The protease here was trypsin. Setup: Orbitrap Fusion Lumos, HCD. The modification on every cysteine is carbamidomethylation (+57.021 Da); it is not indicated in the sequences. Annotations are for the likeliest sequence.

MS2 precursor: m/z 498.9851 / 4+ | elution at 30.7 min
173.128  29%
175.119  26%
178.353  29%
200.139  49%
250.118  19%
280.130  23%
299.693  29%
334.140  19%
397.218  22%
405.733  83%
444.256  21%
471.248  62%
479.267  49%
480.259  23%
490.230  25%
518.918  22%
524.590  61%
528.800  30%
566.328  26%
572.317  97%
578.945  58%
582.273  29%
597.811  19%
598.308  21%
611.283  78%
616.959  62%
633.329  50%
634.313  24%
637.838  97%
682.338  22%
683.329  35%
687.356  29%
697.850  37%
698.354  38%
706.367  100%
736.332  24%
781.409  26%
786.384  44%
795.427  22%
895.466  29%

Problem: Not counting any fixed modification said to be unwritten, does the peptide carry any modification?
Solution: None.

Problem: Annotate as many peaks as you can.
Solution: 175.119 y1+, 299.693 y5++, 405.733 y7++, 479.267 y8++, 528.800 y9++, 572.317 y10++, 637.838 y11++, 706.367 y12++, 471.248 y12+++, 786.384 y13++, 524.590 y13+++, 578.945 y14+++, 616.959 y15+++, 397.218 y7-NH3++, 697.850 y12-NH3++, 698.354 y12-NH3++ isotope

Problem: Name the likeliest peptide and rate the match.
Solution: GSNYCHMSVFPDRIPGR (prob. 99%)

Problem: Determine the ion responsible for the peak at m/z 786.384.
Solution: The peak at m/z 786.384 comes from y13++, that is, the last 13 residues (CHMSVFPDRIPGR), charge 2+.

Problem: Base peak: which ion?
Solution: That's y12++ at m/z 706.367, in other words the last 12 residues (HMSVFPDRIPGR), charge 2+.

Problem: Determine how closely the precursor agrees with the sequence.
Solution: Calc. m/z 498.9846, error +0.9 ppm.